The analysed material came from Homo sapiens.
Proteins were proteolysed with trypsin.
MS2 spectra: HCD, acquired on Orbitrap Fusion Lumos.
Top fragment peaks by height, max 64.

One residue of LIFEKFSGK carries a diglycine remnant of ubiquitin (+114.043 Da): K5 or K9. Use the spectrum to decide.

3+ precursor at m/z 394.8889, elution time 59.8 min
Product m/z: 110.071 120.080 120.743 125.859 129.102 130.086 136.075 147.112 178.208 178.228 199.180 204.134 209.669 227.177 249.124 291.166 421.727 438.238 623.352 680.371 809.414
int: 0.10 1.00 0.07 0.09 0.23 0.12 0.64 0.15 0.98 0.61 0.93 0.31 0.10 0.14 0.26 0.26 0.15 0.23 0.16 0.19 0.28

Ion(s) y2 at 204.134, y3 at 291.166 and y4 at 438.238: match for K5, no match for K9. The site is K5, and the peptide is written LIFEK[GG]FSGK.

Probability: 99%
Assigned peaks: {"120.080": "imm(F)", "129.102": "y1-18", "130.086": "y1-17", "147.112": "y1", "199.180": "a2", "204.134": "y2", "227.177": "b2", "291.166": "y3", "438.238": "y4", "680.371": "y5", "809.414": "y6"}